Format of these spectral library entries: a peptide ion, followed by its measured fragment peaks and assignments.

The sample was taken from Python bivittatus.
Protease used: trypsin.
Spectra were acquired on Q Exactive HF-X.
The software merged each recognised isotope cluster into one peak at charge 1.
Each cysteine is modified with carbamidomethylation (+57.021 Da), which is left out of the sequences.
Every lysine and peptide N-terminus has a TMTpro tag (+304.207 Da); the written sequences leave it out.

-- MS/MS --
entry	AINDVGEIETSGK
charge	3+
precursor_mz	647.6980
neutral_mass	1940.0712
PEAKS
	145.061 [1.3] = internal SG
	157.097 [1.1] = internal VG
	159.076 [1.3] = internal GE-CO
	161.092 [2.1] = internal TS-CO
	170.045 [2.9]
	171.076 [2.6] = internal TS-H2O
	185.092 [1.8]
	187.071 [13.3] = internal GE
	187.108 [1.3]
	189.087 [1.4] = internal TS
	195.076 [1.5]
	197.128 [2.6]
	213.087 [3.6] = internal ET-H2O
	215.139 [5.5] = internal EI-CO
	225.123 [1.2] = internal EI-H2O
	230.077 [4.7] = internal ND
	230.170 [5.7]
	231.097 [1.5] = internal ET
	233.180 [1.8]
	243.134 [9.3] = internal EI
	254.113 [1.4]
	254.150 [2.2]
	282.108 [1.4]
	286.140 [1.7] = internal VGE
	300.155 [2.4] = internal GEI
	305.214 [4.6] = tag ion
	317.695 [1.2]
	326.171 [2.4] = internal IET-H2O
	343.161 [2.0] = internal IND
	344.181 [1.5] = internal IET
	348.257 [1.5] = a1
	376.251 [16.8] = b1
	386.237 [1.2]
	388.288 [2.8]
	451.320 [14.5] = y1
	489.335 [16.7] = b2
	507.339 [1.6]
	508.341 [46.8] = y2
	577.362 [2.0] = y3-H2O
	595.373 [36.0] = y3
	603.379 [11.7] = b3
	678.411 [2.0] = y4-H2O
	696.421 [30.9] = y4
	701.377 [1.4] = b4-NH3
	717.403 [2.0]
	718.405 [100.0] = b4
	772.451 [3.4]
	789.441 [3.2]
	789.479 [4.2] = a5
	789.487 [2.4]
	807.453 [7.8] = y5-H2O
	817.474 [37.3] = b5
	825.464 [17.8] = y5
	874.495 [34.4] = b6
	920.535 [1.2] = y6-H2O
	938.548 [3.3] = y6
	975.543 [7.4] = a7
	986.517 [2.1] = b7-NH3
	1003.538 [68.1] = b7
	1116.622 [4.1] = b8
	1133.652 [2.2]
	1137.668 [3.0]
	1245.667 [1.3] = b9
	1294.790 [5.6]
Match confidence: almost certain, 99%

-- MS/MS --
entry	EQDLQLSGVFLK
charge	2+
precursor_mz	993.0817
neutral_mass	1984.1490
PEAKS
	110.072 [3.9]
	120.081 [2.9] = immonium F
	175.119 [2.7]
	179.170 [2.2]
	230.170 [18.4]
	232.177 [2.9]
	233.180 [11.6]
	272.172 [3.9]
	305.215 [13.9] = tag ion
	323.225 [3.6]
	388.288 [5.0]
	404.283 [1.6]
	406.262 [5.0] = a1
	418.299 [1.5]
	434.257 [23.3] = b1
	451.320 [53.1] = y1
	485.236 [1.4] = internal QDLQ
	534.322 [2.4] = a2
	562.316 [9.6] = b2
	564.404 [24.4] = y2
	677.343 [51.6] = b3
	711.473 [36.8] = y3
	762.431 [4.2] = a4
	790.427 [24.2] = b4
	798.475 [1.5]
	807.452 [6.1]
	810.542 [6.1] = y4
	867.563 [20.0] = y5
	890.490 [7.6] = a5
	918.485 [49.9] = b5
	954.594 [15.4] = y6
	955.597 [17.8] = y6 13C
	975.584 [1.9]
	976.570 [3.8]
	1003.574 [3.0] = a6
	1031.570 [24.6] = b6
	1067.678 [17.8] = y7
	1100.590 [6.6] = b7-H2O
	1118.602 [13.7] = b7
	1153.704 [1.9]
	1157.612 [5.9] = b8-H2O
	1175.624 [17.0] = b8
	1178.719 [1.9] = y8-NH3
	1179.710 [2.0]
	1195.738 [8.5] = y8
	1246.697 [7.2] = a9
	1257.673 [1.7] = b9-NH3
	1274.691 [25.0] = b9
	1309.824 [12.7]
	1393.764 [2.4]
	1404.749 [1.5]
	1422.762 [16.3]
	1424.853 [3.2]
	1535.848 [10.5]
	1552.912 [3.1]
	1681.956 [2.8]
	1753.989 [1.8]
	1756.995 [2.6]
	1808.002 [9.1]
	1813.016 [8.8]
	1825.024 [31.2]
	1830.039 [64.7]
	1968.142 [12.9]
	1986.160 [100.0]
Match confidence: almost certain, 99%

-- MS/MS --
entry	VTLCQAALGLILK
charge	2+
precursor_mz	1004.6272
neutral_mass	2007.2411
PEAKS
	110.072 [7.1]
	120.081 [5.8]
	136.076 [2.7]
	175.119 [10.7]
	230.170 [22.1]
	232.177 [3.5]
	233.180 [8.8]
	305.214 [18.4] = tag ion
	323.225 [8.3]
	331.220 [4.5]
	376.288 [13.1] = a1
	388.288 [5.0]
	402.246 [4.9]
	404.283 [46.1] = b1
	418.299 [6.1]
	434.258 [3.5]
	451.320 [55.9] = y1
	461.305 [2.8]
	487.320 [3.6] = b2-H2O
	505.331 [22.2] = b2
	517.367 [2.8]
	542.293 [2.6]
	564.404 [42.0] = y2
	574.390 [2.6]
	580.364 [2.6]
	588.405 [2.8]
	590.421 [4.6] = a3
	600.403 [4.2] = b3-H2O
	618.414 [20.6] = b3
	677.488 [25.0] = y3
	750.450 [4.5] = a4
	778.446 [16.5] = b4
	790.500 [3.0]
	790.572 [9.0] = y4
	795.472 [3.3]
	847.594 [38.6] = y5
	878.508 [6.4] = a5
	903.584 [2.9]
	906.504 [21.5] = b5
	949.548 [2.9] = a6
	960.677 [22.3] = y6
	977.540 [41.0] = b6
	1020.584 [2.9] = a7
	1031.715 [17.8] = y7
	1048.579 [51.2] = b7
	1102.752 [12.3] = y8
	1161.662 [28.9] = b8
	1218.684 [29.0] = b9
	1230.814 [4.4] = y9
	1303.774 [4.1] = a10
	1331.768 [23.5] = b10
	1390.843 [9.0] = y10
	1444.850 [17.3] = b11
	1503.921 [4.8] = y11
	1557.939 [9.4] = b12
	1604.973 [11.0] = y12
	1667.959 [3.7]
	1779.083 [5.6]
	1847.129 [5.0]
	1848.116 [24.6]
	1852.135 [54.3]
	1990.233 [7.1]
	2008.107 [7.9]
	2008.249 [100.0] = p
Match confidence: almost certain, 99%

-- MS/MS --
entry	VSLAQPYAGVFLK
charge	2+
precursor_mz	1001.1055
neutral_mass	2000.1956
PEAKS
	110.072 [4.0]
	120.081 [3.8] = immonium F
	136.076 [4.2] = immonium Y
	230.170 [21.8]
	232.177 [4.3]
	233.128 [4.5]
	233.180 [9.8]
	305.214 [21.7] = tag ion
	323.225 [4.4]
	332.160 [4.0] = internal PYA
	376.288 [19.3] = a1
	388.288 [6.1]
	389.182 [6.6] = internal QPY
	404.283 [54.6] = b1
	451.320 [61.9] = y1
	460.256 [4.2]
	488.251 [5.4] = internal PYAGV
	491.315 [30.3] = b2
	564.404 [33.3] = y2
	576.404 [10.1] = a3
	586.389 [9.9] = b3-H2O
	604.399 [35.1] = b3
	635.319 [4.8] = internal PYAGVF
	647.441 [5.0] = a4
	675.436 [58.9] = b4
	677.488 [3.6]
	692.463 [17.4]
	711.473 [42.4] = y3
	748.403 [3.6]
	775.500 [13.5] = a5
	803.495 [100.0] = b5
	806.530 [3.3]
	810.541 [8.4] = y4
	867.563 [30.5] = y5
	938.600 [18.6] = y6
	1035.615 [3.4] = a7
	1038.581 [5.6]
	1042.593 [11.4]
	1063.612 [10.9] = b7
	1101.663 [5.4] = y7
	1134.649 [11.6] = b8
	1136.684 [3.9]
	1191.671 [11.7] = b9
	1198.716 [85.7] = y8
	1290.740 [10.6] = b10
	1308.765 [5.6]
	1309.751 [9.5] = y9-NH3
	1326.772 [4.8] = y9
	1397.813 [8.3] = y10
	1437.806 [7.6] = b11
	1550.889 [4.2] = b12
	1597.928 [9.6] = y12
	1652.873 [6.1]
	1723.909 [7.0]
	1828.056 [5.4]
	1836.996 [5.1]
	1840.066 [18.3]
	1845.082 [38.0]
	1952.022 [23.5]
	1983.185 [6.5]
	2001.203 [60.0] = p
	2065.102 [3.9]
	2324.184 [4.5]
	2844.543 [8.3]
Match confidence: almost certain, 99%